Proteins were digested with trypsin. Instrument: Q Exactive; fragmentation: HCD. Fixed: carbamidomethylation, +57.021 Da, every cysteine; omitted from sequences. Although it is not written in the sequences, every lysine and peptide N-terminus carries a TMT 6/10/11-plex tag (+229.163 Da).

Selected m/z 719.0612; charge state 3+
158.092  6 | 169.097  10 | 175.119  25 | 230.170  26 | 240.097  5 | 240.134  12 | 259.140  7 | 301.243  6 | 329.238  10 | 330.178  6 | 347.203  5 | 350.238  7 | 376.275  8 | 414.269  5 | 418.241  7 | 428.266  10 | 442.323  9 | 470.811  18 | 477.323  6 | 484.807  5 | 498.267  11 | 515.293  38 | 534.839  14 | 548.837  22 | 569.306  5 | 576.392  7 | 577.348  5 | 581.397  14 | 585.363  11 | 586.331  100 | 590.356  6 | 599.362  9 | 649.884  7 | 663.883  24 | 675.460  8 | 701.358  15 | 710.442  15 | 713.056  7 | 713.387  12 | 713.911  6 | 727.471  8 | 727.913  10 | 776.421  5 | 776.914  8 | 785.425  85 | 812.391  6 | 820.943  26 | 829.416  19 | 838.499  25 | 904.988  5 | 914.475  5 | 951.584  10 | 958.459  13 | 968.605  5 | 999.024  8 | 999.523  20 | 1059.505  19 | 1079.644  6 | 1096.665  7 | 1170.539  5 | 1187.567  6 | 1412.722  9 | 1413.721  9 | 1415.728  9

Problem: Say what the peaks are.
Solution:
y1 175.119
y3 347.203
y4 418.241
y5 515.293
y6 586.331
y7 701.358
y8 829.416
y9 958.459
y10 1059.505
y11 1187.567
b1 329.238
b2 442.323
b4 727.471
b5²⁺ 428.266
b6 968.605
b6²⁺ 484.807
b7 1096.665
b7²⁺ 548.837
b8²⁺ 599.362
b9²⁺ 663.883
b10²⁺ 727.913
b11²⁺ 785.425
b12²⁺ 820.943
b14²⁺ 904.988
y1-NH3 158.092
y2-NH3 259.140
y3-NH3 330.178
y5-NH3 498.267
y6-NH3 569.306
y8-NH3 812.391
y11-NH3 1170.539
b3-NH3 581.397
b4-NH3 710.442
b5-NH3 838.499
b6-NH3 951.584
b7-NH3 1079.644
b8-H2O²⁺ 590.356
b11-H2O²⁺ 776.421
b11-NH3²⁺ 776.914
a1 301.243
parent-H2O³⁺ 713.056
parent-NH3³⁺ 713.387
int(AP) 169.097
int(APA) 240.134
intact tag 230.170

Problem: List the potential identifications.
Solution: VLREQLQTEQDAPAATR (firm, 99%)

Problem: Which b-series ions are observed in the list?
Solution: b1, b2, b4, b5, b6, b7, b8, b9, b10, b11, b12 and b14.

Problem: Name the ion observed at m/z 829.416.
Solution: The peak at m/z 829.416 is assigned to y8, which represents the last 8 residues (QDAPAATR), charge 1+.